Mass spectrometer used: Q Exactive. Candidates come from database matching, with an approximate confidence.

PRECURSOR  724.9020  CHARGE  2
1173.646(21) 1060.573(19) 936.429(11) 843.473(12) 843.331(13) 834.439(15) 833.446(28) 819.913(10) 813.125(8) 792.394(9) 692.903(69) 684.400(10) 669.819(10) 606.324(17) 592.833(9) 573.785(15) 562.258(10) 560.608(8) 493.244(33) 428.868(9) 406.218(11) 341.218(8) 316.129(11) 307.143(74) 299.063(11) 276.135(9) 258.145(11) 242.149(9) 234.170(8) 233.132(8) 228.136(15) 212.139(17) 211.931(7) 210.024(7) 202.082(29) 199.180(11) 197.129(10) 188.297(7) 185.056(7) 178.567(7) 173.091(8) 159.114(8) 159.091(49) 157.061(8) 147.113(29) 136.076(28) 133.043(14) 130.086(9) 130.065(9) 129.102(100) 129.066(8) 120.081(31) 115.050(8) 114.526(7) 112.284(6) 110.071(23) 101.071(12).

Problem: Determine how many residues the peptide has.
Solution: 12 residues in total.

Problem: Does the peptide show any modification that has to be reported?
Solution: Yes, this peptide has oxidation on M2 and carbamidomethylation on C11.

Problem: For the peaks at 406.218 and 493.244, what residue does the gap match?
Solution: The match is serine (S): gap 87.026, residue mass 87.032.

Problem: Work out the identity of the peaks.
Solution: [(147.113, "y1 +K"), (307.143, "y2 +C[Carbamidomethyl]"), (406.218, "y3 +V"), (493.244, "y4 +S"), (606.324, "y5 +L"), (833.446, "y7 +NI"), (1060.573, "y9 +NI"), (1173.646, "y10 +I"), (276.135, "b2 +KM[Oxidation]"), (843.473, "b7"), (129.102, "y1-H2O"), (130.086, "y1-NH3"), (212.139, "b2-CH4SO"), (692.903, "precursor-CH4SO++"), (341.218, "int. INI"), (133.043, "C(cam) immonium"), (834.439, "y7 13C")]

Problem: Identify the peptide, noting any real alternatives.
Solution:
#1 KM[Oxidation]ININILSVC[Carbamidomethyl]K (confidence 0.99)

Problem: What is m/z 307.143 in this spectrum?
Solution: m/z 307.143 is y2: the last 2 residues (CK), charge 1+.

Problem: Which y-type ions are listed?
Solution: y1, y2, y3, y4, y5, y7, y9 and y10.

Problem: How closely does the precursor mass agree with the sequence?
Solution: Since the calculated m/z is 724.9018, the error works out to +0.2 ppm.

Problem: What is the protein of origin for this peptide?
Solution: Very-long-chain 3-oxoacyl-CoA reductase (HSD17B12, Q53GQ0), residues 156 to 167.